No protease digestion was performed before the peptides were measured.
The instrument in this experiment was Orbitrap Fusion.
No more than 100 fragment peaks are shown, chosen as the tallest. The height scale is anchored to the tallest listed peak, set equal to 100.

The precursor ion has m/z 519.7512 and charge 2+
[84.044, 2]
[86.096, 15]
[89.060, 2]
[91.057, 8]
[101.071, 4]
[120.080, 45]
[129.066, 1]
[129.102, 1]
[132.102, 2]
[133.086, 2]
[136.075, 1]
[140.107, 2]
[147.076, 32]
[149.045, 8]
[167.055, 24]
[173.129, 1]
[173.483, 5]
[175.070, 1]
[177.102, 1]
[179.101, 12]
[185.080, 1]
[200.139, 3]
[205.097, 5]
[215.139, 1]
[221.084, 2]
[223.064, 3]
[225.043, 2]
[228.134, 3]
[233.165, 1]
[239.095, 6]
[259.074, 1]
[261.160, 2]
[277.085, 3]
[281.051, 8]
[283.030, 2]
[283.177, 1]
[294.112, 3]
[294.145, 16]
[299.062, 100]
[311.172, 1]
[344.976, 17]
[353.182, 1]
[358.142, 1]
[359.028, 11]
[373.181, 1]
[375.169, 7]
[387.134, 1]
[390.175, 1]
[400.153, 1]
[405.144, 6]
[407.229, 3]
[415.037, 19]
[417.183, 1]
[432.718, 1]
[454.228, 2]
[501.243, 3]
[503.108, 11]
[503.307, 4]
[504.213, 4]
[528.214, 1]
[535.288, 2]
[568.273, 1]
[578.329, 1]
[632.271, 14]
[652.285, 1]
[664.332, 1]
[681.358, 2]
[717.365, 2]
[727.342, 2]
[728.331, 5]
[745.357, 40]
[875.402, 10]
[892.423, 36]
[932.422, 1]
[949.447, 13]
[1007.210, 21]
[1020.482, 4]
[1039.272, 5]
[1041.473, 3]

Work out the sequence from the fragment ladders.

For the precursor at m/z 519.7512 in charge state 2+, the neutral mass is 1037.488 Da.

y-ion ladder, read starting at the C-terminus, from H2O plus a proton (19.018):
y ion 147.076: +128.058 = tentatively Q, or A + G, order unknown
y ion 294.145: +147.069 = F
y ion 407.229: +113.084 = L/I
y ion 535.288: +128.059 = Q
y ion 664.332: +129.044 = E
End of the y ladder to MH+: 374.16 = an unassigned stretch

With a proton (1.007) as the starting point, the b ladder from the N-terminus reads:
b2 228.134: +227.127 = tentatively A + R, or L/I + N, or Q + V, order unknown
b3 375.169: +147.035 = M(+15.99)
b4 504.213: +129.044 = E
b5 632.271: +128.058 = Q
b6 745.357: +113.086 = L/I
b7 892.423: +147.066 = F
b8 949.447: +57.024 = G
From the final b ion to the whole peptide (MH+ minus water): 71.04 = A

These singly charged ions give only part of the sequence: [227.127]M[Oxidation]EQLFGA. L is written for L/I.

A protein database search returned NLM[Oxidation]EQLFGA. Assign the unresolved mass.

227.127: NL, 227.127 by calculation
Its calculated mass is 1037.485 Da, and the precursor gives 1037.488.

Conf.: 0.99
Peak assignments:
147.076: y2
294.145: y3
407.229: y4
535.288: y5
664.332: y6
228.134: b2
375.169: b3
504.213: b4
632.271: b5
745.357: b6
892.423: b7
949.447: b8
129.066: y2-H2O
311.172: b3-CH4SO
358.142: b3-NH3
568.273: b5-CH4SO
681.358: b6-CH4SO
727.342: b6-H2O
728.331: b6-NH3
875.402: b7-NH3
932.422: b8-NH3
200.139: a2
717.365: a6
177.102: int FG-CO
205.097: int FG
233.165: int LF-CO
259.074: int M[Oxidation]E-H2O
261.160: int LF
277.085: int M[Oxidation]E
387.134: int M[Oxidation]EQ-H2O
405.144: int M[Oxidation]EQ
84.044: Imm-E-H2O
86.096: Imm-L/I
101.071: Imm-Q
120.080: Imm-F